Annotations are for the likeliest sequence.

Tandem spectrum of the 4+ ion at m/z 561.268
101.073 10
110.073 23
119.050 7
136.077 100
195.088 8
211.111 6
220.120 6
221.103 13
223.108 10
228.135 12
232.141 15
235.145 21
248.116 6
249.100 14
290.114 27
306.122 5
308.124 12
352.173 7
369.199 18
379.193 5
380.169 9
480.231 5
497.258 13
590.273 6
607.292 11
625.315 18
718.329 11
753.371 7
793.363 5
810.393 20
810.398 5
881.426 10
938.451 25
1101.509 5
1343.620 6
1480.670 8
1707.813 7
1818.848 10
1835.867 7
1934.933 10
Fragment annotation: 110.073 imm H, 136.077 imm Y, 195.088 int. HG, 228.135 int. VQ, 232.141 y_2, 290.114 b_3-18, 308.124 b_3, 352.173 y_3-17, 369.199 y_3, 380.169 int. QHGG, 480.231 y_4-17, 497.258 y_4, 625.315 y_5, 753.371 y_6, 793.363 y_7-17, 810.398 y_7, 881.426 y_8, 938.451 y_9, 1101.509 y_10, 1343.620 y_13, 1480.670 y_14, 1707.813 y_16, 1818.848 y_17-17, 1835.867 y_17, 1934.933 y_18
Possible identities:
1. GSYVQVQHGGQYGAGQQQHGR | almost certain
PTMs: none | Molecular formula: C94H140N34O31 | Calculated monoisotopic mass: 2241.0424 Da | Matched intensity: 71% | Bond coverage: 14 of 20

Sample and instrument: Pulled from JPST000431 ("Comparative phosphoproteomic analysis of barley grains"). Experimental condition: organism: Hordeum vulgare; material: seed embryo; extract: phosphopeptide enrichment (HAMMOC). Cleavage enzyme: trypsin. MS used: TripleTOF 5600.